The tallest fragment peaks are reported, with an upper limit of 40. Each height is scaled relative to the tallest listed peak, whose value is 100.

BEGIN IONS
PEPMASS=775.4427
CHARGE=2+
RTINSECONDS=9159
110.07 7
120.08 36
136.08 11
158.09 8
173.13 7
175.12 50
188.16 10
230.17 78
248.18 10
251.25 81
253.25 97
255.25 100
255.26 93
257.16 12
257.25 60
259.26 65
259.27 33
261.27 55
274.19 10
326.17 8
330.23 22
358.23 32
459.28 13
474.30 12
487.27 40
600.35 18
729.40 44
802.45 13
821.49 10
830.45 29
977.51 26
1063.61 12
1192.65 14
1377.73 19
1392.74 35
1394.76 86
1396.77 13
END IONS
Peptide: [TMT6plex]-QEIETFVSLVR - 99%
Formula: C67[13C]4H117N16[15N]O21; Precursor error: -0.4 ppm; Protein match: Inositol 1,4,5-trisphosphate receptor (MGAL_10B034685, A0A8B6FUU9); Position in protein: 542-552; Neutral mass: 1548.871 Da; Order not shown by the fragments: S8-L9
Matched peaks: imm(F) 120.08, y1-NH3 158.09, y1 175.12, cleaved tag 230.17, y2-NH3 257.16, y2 274.19, a1 330.23, b1 358.23, a2 459.28, y4 474.30, b2 487.27, b3 600.35, b4 729.40, a5 802.45, y7 821.49, b5 830.45, b6 977.51, y9 1063.61, y10 1192.65

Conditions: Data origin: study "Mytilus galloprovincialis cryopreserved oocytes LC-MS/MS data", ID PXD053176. Taxonomy: Mytilus galloprovincialis. Experimental condition: material: oocytes; multiplexed conditions: seawater control, DMSO 1.5 M, ethylene glycol 1.5 M, each cryoprotectant with flash freezing or monitored slow freezing; fraction: 5. Proteins were proteolysed with trypsin. Data acquired on LTQ Orbitrap Elite.